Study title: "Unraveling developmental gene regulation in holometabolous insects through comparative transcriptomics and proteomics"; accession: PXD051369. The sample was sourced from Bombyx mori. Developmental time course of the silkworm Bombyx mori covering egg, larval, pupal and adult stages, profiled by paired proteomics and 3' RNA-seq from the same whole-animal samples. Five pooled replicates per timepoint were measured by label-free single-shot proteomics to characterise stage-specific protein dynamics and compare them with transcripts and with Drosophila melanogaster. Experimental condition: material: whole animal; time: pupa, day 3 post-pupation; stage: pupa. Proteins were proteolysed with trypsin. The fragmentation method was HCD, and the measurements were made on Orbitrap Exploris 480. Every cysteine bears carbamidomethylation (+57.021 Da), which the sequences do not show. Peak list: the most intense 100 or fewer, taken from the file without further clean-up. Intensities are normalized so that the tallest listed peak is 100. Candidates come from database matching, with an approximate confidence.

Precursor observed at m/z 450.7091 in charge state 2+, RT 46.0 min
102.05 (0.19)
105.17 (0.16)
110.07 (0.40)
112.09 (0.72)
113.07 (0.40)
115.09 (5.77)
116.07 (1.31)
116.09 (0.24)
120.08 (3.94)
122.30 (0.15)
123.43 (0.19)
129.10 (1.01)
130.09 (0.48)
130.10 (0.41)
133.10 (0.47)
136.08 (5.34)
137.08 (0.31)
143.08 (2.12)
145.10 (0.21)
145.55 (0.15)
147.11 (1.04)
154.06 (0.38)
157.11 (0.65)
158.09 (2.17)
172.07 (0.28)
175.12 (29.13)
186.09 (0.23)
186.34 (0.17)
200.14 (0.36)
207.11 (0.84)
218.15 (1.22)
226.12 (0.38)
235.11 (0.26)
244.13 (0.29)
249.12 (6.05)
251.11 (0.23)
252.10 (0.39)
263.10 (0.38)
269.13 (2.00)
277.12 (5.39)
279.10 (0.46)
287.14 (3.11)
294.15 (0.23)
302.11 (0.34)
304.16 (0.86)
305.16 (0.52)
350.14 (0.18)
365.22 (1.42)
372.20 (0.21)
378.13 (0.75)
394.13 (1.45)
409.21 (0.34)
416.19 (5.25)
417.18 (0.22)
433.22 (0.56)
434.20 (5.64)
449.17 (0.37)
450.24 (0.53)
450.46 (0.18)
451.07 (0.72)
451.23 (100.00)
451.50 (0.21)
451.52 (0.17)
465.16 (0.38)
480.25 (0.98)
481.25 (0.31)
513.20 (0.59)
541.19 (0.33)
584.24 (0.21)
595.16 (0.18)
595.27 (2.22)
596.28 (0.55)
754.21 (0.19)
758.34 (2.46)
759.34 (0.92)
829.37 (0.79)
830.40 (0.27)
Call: AAYDDFAK - 0.99
Modifications: none
Precursor error: +1.3 ppm
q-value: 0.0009
Protein's organism: Bombyx mori
Observed mass: 899.404 Da
What each peak is: [(115.09, "a2"), (116.09, "a2+i"), (120.08, "immonium F"), (129.10, "y1-H2O"), (130.09, "y1-NH3"), (136.08, "immonium Y"), (137.08, "immonium Y+i"), (143.08, "b2"), (147.11, "y1"), (200.14, "y2-H2O"), (218.15, "y2"), (350.14, "internal AYD"), (365.22, "y3"), (378.13, "internal DDF"), (394.13, "internal YDD"), (449.17, "internal DDFA"), (465.16, "internal AYDD"), (480.25, "y4"), (481.25, "y4+i"), (541.19, "internal YDDF"), (595.27, "y5"), (596.28, "y5+i"), (758.34, "y6"), (759.34, "y6+i"), (829.37, "y7")]